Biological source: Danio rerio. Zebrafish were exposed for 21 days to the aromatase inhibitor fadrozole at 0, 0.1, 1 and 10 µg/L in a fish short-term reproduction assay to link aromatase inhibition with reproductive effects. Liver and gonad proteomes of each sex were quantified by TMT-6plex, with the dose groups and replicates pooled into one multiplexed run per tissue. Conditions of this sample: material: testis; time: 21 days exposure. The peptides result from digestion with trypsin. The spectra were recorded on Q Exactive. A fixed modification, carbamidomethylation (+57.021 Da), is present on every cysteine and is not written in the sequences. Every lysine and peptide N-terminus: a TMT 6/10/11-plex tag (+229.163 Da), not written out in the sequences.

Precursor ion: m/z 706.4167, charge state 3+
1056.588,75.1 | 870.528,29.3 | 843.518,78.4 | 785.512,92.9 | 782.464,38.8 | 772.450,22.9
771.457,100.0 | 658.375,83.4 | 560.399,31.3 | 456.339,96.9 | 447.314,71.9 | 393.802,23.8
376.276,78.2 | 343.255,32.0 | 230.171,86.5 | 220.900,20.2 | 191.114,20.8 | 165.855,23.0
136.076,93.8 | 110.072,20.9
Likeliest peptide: NLSGGLVADYIPQLAK
Assignment confidence: 0.98
Modified residues: only the fixed ones
Calculated monoisotopic mass: 2116.2298 Da
Precursor error: -0.7 ppm
Backbone bonds with an ion: 8 of 15
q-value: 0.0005
Measured neutral mass: 2116.228 Da
Assigned peaks:
- 136.076: imm. Y
- 230.171: tag ion
- 376.276: y1
- 447.314: y2
- 560.399: y3
- 658.375: b5
- 771.457: b6
- 785.512: y5
- 870.528: b7
- 1056.588: b9